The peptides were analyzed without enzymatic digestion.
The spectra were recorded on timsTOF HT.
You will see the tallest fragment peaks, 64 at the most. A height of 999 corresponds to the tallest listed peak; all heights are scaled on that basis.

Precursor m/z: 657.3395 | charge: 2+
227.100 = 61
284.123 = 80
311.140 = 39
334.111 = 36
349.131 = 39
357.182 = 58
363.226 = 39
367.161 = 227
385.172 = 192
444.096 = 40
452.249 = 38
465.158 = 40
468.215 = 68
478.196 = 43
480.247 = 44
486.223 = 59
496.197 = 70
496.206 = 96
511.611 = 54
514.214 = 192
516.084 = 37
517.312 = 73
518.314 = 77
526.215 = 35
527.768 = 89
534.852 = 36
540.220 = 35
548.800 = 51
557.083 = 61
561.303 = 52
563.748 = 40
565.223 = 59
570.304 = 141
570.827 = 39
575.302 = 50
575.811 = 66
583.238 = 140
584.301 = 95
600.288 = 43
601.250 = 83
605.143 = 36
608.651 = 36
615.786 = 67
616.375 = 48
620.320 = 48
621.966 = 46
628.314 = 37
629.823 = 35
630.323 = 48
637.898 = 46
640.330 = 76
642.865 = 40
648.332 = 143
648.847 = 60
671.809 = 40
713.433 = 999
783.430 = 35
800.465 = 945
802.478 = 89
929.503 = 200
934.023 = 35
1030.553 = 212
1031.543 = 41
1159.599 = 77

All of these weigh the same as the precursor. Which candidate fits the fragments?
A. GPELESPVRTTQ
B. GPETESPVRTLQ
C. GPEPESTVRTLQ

Final answer: B, GPETESPVRTLQ. Tally of matched b and y ions: 4 for A, 13 for B and 7 for C.

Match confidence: 99%
Fragment annotation: int(PE) at 227.100 | b3 at 284.123 | b4-H2O at 367.161 | b4 at 385.172 | a5 at 486.223 | b5-H2O at 496.206 | b5 at 514.214 | y4 at 517.312 | b10 2+ at 527.768 | b11-H2O 2+ at 575.302 | b6-H2O at 583.238 | b11 2+ at 584.301 | b6 at 601.250 | y5 at 616.375 | y11-NH3 2+ at 620.320 | p-H2O 2+ at 648.332 | y6 at 713.433 | y7-NH3 at 783.430 | y7 at 800.465 | y8 at 929.503 | y9 at 1030.553 | y10 at 1159.599